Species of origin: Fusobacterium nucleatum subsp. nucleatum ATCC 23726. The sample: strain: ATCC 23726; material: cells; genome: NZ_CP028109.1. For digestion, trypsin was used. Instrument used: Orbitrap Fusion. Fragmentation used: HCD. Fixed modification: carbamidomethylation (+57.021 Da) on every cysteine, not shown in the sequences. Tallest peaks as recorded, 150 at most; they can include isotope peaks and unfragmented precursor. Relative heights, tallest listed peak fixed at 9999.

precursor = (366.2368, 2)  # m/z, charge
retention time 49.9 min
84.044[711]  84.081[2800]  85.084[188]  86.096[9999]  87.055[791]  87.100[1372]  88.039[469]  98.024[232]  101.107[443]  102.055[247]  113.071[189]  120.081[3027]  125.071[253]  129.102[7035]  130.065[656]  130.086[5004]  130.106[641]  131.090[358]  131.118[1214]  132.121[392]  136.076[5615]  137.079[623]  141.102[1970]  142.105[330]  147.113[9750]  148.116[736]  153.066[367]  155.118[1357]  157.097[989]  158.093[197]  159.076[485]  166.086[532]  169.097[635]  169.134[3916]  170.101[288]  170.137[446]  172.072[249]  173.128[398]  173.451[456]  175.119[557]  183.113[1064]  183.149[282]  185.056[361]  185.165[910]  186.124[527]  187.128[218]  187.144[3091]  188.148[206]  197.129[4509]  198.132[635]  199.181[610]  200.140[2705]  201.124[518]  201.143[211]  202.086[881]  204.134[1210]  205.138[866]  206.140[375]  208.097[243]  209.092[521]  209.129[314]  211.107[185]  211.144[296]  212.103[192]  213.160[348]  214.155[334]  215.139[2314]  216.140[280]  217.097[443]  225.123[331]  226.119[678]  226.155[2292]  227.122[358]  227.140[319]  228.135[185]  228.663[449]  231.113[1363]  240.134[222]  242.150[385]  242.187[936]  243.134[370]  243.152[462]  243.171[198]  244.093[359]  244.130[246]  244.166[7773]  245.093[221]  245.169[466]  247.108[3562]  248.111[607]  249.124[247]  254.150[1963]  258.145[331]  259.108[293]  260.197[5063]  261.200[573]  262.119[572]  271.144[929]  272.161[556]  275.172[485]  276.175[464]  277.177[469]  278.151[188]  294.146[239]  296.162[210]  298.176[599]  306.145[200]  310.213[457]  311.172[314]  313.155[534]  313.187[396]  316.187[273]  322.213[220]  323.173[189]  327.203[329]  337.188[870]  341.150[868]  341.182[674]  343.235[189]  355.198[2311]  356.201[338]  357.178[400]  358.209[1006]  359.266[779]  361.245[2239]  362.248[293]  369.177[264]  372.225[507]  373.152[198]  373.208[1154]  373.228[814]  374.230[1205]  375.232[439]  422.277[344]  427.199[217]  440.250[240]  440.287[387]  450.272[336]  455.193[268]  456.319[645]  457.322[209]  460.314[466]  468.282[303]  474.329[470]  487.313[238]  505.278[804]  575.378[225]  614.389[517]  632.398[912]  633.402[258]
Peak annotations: 147.113 is y1 | 260.197 is y2 | 361.245 is y3 | 474.329 is y4 | 575.378 is y5 | 632.398 is y6 | 157.097 is b2 | 258.145 is b3 | 130.086 is y1-NH3 | 242.187 is y2-H2O | 243.171 is y2-NH3 | 343.235 is y3-H2O | 456.319 is y4-H2O | 228.663 is y4-H2O(2+) | 614.389 is y6-H2O | 240.134 is b3-H2O | 129.102 is a2 | 254.150 is int GTI-H2O | 272.161 is int GTI | 298.176 is int TIT-H2O | 316.187 is int TIT | 373.208 is int GTIT | 84.081 is imm K-NH3 | 86.096 is imm L/I | 101.107 is imm K | 85.084 is imm K-NH3+i | 87.100 is imm L/I+i | 130.106 is a2+i | 131.090 is y1-NH3+i | 148.116 is y1+i | 261.200 is y2+i | 362.248 is y3+i | 457.322 is y4-H2O+i | 633.402 is y6+i
Rank 1: VGTITLK
Confidence in the match: almost certain
Other candidates: none found
Modifications: none
Elemental formula: C33H62N8O10
Precursor mass error: +0.2 ppm
Intensity explained: 38%
Backbone bonds with an ion: 6 of 6
Protein match: Outer membrane autotransporter barrel domain protein (HMPREF0397_0489, D5RBA4)
Organism: Fusobacterium nucleatum
Order taken from the database: none